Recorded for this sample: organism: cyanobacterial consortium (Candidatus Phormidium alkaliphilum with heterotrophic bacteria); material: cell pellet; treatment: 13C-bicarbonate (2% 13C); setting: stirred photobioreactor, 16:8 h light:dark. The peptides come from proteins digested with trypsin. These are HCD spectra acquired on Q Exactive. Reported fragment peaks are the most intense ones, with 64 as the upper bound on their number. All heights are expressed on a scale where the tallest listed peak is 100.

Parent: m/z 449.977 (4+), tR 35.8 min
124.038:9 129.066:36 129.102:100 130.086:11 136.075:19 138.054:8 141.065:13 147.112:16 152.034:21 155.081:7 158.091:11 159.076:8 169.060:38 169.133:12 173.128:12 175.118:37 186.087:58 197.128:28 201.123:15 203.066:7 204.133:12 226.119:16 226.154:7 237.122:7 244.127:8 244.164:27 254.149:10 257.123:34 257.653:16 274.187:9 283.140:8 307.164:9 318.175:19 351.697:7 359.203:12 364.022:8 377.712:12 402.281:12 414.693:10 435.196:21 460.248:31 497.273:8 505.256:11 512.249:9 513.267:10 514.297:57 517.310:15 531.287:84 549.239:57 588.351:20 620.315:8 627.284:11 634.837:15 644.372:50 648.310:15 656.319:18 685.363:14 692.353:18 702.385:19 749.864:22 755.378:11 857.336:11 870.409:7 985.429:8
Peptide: GQLDDSRPGNDKPVNGK, probability 0.99
Mods: none; Molecular formula: C73H121N25O28; Calculated monoisotopic mass: 1795.8813 Da; Matched intensity: 33%; Backbone bonds with an ion: 9 of 16; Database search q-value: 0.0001
Annotated peaks: y1 +K (147.112); y2 +G (204.133); y3 +N (318.175); y5 +PV (514.297); y5++ (257.653); y10++ (513.267); y12++ +SR (634.837); y13++ +D (692.353); y14++ +D (749.864); b2 +GQ (186.087); y1-H2O (129.102); y1-NH3 (130.086); y5-NH3 (497.273); b2-NH3 (169.060); a2 (158.091)